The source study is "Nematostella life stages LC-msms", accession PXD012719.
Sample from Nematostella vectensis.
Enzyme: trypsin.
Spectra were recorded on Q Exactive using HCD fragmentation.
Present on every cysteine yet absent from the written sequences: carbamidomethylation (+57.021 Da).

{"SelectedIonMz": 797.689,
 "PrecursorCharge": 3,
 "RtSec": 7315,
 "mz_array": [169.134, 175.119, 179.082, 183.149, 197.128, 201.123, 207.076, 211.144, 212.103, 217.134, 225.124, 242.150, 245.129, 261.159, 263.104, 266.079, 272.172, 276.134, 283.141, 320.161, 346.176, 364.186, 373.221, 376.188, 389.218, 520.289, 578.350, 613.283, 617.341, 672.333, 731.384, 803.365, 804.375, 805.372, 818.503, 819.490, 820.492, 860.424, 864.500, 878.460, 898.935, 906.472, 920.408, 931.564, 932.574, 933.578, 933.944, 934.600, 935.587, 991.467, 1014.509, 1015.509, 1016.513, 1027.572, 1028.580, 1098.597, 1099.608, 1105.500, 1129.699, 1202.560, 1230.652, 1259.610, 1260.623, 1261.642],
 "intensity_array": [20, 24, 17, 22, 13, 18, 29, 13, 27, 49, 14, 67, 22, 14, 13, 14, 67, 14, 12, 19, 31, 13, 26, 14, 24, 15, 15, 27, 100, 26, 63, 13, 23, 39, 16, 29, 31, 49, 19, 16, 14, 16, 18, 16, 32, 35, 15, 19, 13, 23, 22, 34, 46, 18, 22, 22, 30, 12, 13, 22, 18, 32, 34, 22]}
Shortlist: {"IQFFGECYSGPNMENPFTPR": 0.99}
Elemental formula: C107H151N27O32S2; Intensity explained: 33%; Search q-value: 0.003; Protein: Lysozyme (NEMVEDRAFT_v1g242983, A7S5E7); Location: 116-135
Fragment matches:
* 175.119 = y1
* 225.124 = b2-NH3
* 242.150 = b2
* 272.172 = y2
* 346.176 = int PFT
* 373.221 = y3
* 389.218 = b3
* 520.289 = y4
* 617.341 = y5
* 731.384 = y6
* 860.424 = y7
* 991.467 = y8
* 1105.500 = y9
* 1202.560 = y10